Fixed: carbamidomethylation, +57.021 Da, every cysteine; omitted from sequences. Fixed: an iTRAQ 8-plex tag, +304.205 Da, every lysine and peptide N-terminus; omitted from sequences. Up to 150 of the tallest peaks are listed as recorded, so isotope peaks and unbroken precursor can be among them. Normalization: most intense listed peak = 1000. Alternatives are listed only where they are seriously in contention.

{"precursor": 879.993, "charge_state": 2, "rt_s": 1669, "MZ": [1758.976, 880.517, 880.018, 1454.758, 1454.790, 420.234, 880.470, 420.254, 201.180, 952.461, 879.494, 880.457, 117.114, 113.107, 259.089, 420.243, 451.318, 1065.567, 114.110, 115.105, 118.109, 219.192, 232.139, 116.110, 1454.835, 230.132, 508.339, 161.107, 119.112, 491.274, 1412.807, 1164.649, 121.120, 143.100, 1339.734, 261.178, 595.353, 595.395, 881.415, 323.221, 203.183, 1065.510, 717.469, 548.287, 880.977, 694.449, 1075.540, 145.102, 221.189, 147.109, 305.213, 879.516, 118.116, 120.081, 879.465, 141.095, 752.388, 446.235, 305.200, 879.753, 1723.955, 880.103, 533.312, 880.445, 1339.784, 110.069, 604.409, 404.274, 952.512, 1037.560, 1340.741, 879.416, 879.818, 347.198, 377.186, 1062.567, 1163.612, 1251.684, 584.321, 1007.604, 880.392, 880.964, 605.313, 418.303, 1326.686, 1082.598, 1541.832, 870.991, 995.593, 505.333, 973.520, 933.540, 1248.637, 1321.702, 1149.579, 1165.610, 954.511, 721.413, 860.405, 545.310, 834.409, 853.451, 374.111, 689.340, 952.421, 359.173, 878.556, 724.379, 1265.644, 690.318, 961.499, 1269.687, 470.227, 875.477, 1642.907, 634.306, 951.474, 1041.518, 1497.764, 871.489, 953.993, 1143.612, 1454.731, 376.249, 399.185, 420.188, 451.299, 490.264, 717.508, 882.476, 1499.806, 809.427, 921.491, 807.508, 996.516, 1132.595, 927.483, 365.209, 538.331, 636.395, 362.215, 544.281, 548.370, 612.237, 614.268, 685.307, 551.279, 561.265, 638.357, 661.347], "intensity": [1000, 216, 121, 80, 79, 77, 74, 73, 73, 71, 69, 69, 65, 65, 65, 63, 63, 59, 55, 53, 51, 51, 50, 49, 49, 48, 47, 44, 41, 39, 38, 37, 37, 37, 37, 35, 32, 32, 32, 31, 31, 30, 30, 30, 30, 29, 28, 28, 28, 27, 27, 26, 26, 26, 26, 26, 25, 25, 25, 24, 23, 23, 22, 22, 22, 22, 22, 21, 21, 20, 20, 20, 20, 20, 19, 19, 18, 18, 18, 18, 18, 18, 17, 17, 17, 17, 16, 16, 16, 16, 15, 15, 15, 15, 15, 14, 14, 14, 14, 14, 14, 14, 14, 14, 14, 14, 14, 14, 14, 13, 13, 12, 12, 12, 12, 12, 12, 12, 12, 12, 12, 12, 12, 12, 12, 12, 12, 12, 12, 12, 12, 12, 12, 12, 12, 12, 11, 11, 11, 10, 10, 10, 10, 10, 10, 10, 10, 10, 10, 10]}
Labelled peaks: 451.32 y1 +K; 508.34 y2 +G; 694.45 y4 +VS; 807.51 y5 +L; 1007.60 y7 +EA; 1339.73 y11; 420.24 b1 +D; 491.27 b2 +A; 548.29 b3 +G; 605.31 b4 +G; 752.39 b5 +F; 952.46 b7 +EA; 1065.57 b8 +L; 1251.68 y10-NH3; 1037.56 a8; 870.99 precursor-H2O²⁺; 1758.98 precursor; 305.21 tag ion; 113.11 tag reporter; 114.11 tag reporter; 115.11 tag reporter; 116.11 tag reporter; 117.11 tag reporter; 118.11 tag reporter; 118.12 tag reporter; 119.11 tag reporter; 121.12 tag reporter; 871.49 precursor-H2O²⁺ 13C; 1340.74 y11 13C
Proposed sequence: DAGGFEALVSGK
How sure: highly likely, 90%
Formula: C64[13C]14H127N19[15N]2O24
Theoretical neutral mass: 1757.9773 Da
Matched intensity: 40%
Bonds covered: 9 of 11
Observed mass: 1757.971 Da

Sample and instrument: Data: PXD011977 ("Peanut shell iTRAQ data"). Sample: Arachis hypogaea. Sample conditions: run type: fraction series; material: shell; extract: high-pH reversed-phase peptide fraction; itraq channels: mixed treatment conditions. Enzyme: trypsin. What were the spectra measured on? TripleTOF 5600.